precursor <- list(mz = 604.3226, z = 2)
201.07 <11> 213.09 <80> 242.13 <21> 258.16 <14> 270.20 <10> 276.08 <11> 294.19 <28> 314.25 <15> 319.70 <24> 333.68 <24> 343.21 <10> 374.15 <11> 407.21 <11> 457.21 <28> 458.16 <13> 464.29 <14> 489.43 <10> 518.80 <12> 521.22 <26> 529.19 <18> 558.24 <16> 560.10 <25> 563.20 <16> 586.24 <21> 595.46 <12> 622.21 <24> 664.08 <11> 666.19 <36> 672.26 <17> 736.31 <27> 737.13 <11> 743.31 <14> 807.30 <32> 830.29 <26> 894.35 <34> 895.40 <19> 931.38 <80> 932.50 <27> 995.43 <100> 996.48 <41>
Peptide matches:
* LVTSANTGGIM[+15.9949]K: 0.99
Modified residues: oxidation on M11
Theoretical neutral mass: 1206.6278 Da
Error: +2.3 ppm
Matched intensity: 53%
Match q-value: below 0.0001
Source protein: Dihydroxy-acid dehydratase (ilvD, P51785)
Assigned peaks:
- 213.09: b2
- 276.08: y2-H2O
- 294.19: y2
- 314.25: b3
- 407.21: y3
- 464.29: y4
- 521.22: y5
- 558.24: a6
- 586.24: b6
- 595.46: parent-H2O^2+
- 622.21: y6
- 736.31: y7
- 737.13: y7 isotope
- 807.30: y8
- 894.35: y9
- 895.40: y9 isotope
- 995.43: y10
- 996.48: y10 isotope

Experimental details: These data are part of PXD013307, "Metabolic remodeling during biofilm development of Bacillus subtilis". The sample under study is from Bacillus subtilis subsp. subtilis NCIB 3610 = ATCC 6051 = DSM 10. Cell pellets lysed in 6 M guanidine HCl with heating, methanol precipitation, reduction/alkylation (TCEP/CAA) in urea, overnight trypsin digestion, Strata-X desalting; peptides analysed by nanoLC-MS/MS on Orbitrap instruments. Experimental condition: strain: NCIB 3610; material: pellicle biofilm cells; time: 28 h. The digest was prepared with trypsin. These are HCD spectra. Fragment masses are of low resolution, good to about 0.5 m/z.